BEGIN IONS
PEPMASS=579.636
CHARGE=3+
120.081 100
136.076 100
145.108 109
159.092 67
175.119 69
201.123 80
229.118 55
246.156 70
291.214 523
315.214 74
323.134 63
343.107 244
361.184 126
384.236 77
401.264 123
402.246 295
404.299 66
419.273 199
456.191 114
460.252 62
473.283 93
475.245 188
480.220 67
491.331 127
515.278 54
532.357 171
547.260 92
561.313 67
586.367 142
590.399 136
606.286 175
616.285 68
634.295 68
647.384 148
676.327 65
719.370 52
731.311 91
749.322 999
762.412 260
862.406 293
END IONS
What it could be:
1. [+144.1021]-SEWSDLLN[+0.9840]DLQK[+144.1021] (confidence 99%)
Calculated mass: 1735.8872 Da; Backbone bonds with an ion: 10 of 11; Organism: Mus musculus; Observed mass: 1735.886 Da; Order not fixed by the main ion series: S1-E2
Peak assignments:
ion	m/z
b5	749.32
y1	291.21
y2-NH3	402.25
b6	862.41
y5	762.41
y2	419.27
y3	532.36
y4	647.38
b2	361.18
y2-H2O	401.26
tag ion	145.11
b3	547.26
b5-H2O	731.31
int(DL-CO)	201.12
b4	634.30
b4-H2O	616.29
imm. W	159.09
int(DL)	229.12

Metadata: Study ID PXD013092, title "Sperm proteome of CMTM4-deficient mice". The origin of the sample is Mus musculus. Experimental condition: material: sperm; itraq mix: Cmtm4 knockout and wild type. Enzyme: trypsin. Instrument of acquisition: Q Exactive.